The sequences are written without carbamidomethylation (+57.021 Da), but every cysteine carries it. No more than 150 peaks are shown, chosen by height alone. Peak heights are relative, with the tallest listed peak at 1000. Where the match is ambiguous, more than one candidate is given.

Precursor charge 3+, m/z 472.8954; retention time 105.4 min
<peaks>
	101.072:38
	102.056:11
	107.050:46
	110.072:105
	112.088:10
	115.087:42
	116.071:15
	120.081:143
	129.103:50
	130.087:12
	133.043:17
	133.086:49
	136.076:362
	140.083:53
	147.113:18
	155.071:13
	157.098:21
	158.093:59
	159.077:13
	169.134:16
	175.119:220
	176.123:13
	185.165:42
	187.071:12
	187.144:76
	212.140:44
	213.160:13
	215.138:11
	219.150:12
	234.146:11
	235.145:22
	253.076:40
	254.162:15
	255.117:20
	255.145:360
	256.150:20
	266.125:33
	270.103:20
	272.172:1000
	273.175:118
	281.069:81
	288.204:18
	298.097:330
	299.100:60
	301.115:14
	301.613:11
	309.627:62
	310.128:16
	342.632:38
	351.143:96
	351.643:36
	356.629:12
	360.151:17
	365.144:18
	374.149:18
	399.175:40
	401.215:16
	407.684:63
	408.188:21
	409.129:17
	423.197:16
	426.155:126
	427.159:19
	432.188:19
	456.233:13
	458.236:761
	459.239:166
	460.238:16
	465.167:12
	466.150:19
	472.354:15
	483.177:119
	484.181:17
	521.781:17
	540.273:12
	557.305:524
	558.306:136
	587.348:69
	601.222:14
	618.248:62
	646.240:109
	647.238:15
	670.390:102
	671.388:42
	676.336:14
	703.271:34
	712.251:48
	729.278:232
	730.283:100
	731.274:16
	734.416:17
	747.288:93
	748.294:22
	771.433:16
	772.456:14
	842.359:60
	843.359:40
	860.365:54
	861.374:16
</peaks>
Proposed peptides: {"CHQGYTLVGEPR": "secure"}
Intensity explained: 81%
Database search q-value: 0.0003
Organism: Canis lupus
Order taken from the database: C1-H2
Peaks accounted for: 101.07 Q immonium; 102.06 E immonium; 110.07 H immonium; 112.09 R-NH3 immonium; 129.10 internal VG-CO; 133.04 a1+; 136.08 Y immonium; 157.10 internal VG; 158.09 y1-NH3+; 159.08 internal GE-CO; 175.12 y1+; 176.12 y1+ 13C; 185.17 internal LV-CO; 187.07 internal GE; 187.14 internal TL-CO; 213.16 internal LV; 215.14 internal TL; 254.16 y2-H2O+; 255.15 y2-NH3+; 256.15 y2-NH3+ 13C; 266.13 internal HQ; 270.10 a2+; 272.17 y2+; 273.18 y2+ 13C; 298.10 b2+; 299.10 b2+ 13C; 365.14 b6-H2O++; 374.15 b6++; 401.22 y3+; 409.13 b3-NH3+; 426.16 b3+; 427.16 b3+ 13C; 458.24 y4+; 459.24 y4+ 13C; 465.17 b4-H2O+; 466.15 b4-NH3+; 483.18 b4+; 484.18 b4+ 13C; 540.27 y5-NH3+; 557.31 y5+; 558.31 y5+ 13C; 618.25 a5+; 646.24 b5+; 647.24 b5+ 13C; 670.39 y6+; 671.39 y6+ 13C; 729.28 b6-H2O+; 730.28 b6-H2O+ 13C; 747.29 b6+; 748.29 b6+ 13C; 771.43 y7+; 842.36 b7-H2O+; 843.36 b7-H2O+ 13C; 860.37 b7+; 861.37 b7+ 13C

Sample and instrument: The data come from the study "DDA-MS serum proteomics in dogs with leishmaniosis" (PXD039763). The biological material was derived from Canis lupus familiaris. Sample details: material: serum; extract: SCX elution 100 mM NH4HCO3. The proteins had been digested by trypsin. The data come from Q Exactive.